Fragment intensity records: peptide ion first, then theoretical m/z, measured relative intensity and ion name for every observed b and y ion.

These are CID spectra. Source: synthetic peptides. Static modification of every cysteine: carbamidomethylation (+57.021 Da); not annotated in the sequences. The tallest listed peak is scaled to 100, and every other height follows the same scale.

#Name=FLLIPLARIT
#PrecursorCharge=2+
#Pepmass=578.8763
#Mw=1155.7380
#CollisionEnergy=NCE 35
mass/charge,Relative [%],annotation
233.150,4,y2
261.160,8,b2
335.716,3,y6^2+
374.244,28,b3
389.251,1,y3
392.258,2,y7^2+
448.800,1,y8^2+
460.288,7,y4
462.805,4,b8^2+
487.328,42,b4
505.342,3,y9^2+
519.347,12,b9^2+
670.425,100,y6
697.465,1,b6
768.502,2,b7
783.509,9,y7
896.593,10,y8
924.603,3,b8
1037.687,1,b9
//

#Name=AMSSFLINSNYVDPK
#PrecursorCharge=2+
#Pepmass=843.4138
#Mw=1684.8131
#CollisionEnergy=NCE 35
mass/charge,Relative [%],annotation
244.166,18,y2
359.193,30,y3
458.261,9,y4
524.217,5,b5
525.267,2,y9^2+
621.324,12,y5
637.301,17,b6
655.343,2,y11^2+
698.859,3,y12^2+
735.367,19,y6
742.375,9,y13^2+
750.385,27,b7
807.895,2,y14^2+
822.399,27,y7
864.428,4,b8
936.442,100,y8
951.460,6,b9
1049.526,61,y9
1065.503,4,b10
1162.610,36,y10
1228.567,11,b11
1309.679,16,y11
1327.635,40,b12
1396.711,3,y12
1442.662,66,b13
1483.743,3,y13
//

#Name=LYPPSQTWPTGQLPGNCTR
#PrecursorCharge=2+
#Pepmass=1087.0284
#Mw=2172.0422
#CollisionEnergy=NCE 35
mass/charge,Relative [%],annotation
704.314,6,y6
948.955,100,y17^2+
973.478,4,b8
1070.531,3,b9
1200.579,5,y11
1469.742,3,b13
//

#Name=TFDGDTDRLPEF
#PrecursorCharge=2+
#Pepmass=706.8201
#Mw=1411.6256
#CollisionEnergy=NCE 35
mass/charge,Relative [%],annotation
249.123,7,b2
295.129,1,y2
364.150,7,b3
392.182,62,y3
454.691,2,b8^2+
496.738,2,y8^2+
505.266,12,y4
511.233,2,b9^2+
525.249,3,y9^2+
536.199,6,b5
559.759,10,b10^2+
582.762,4,y10^2+
624.281,66,b11^2+
637.246,3,b6
656.296,3,y11^2+
661.367,11,y5
752.273,3,b7
776.394,7,y6
877.441,12,y7
908.374,12,b8
992.468,3,y8
1021.458,100,b9
1049.490,9,y9
1118.511,2,b10
1164.517,23,y10
1247.554,3,b11
//

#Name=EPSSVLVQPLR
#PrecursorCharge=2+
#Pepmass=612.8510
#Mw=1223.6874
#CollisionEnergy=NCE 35
mass/charge,Relative [%],annotation
175.119,3,y1
385.256,87,y3
500.235,8,b5
513.314,100,y4
548.330,1,y10^2+
712.388,6,b7
725.467,92,y6
824.535,10,y7
840.446,5,b8
911.567,2,y8
998.599,2,y9
1050.583,1,b10
//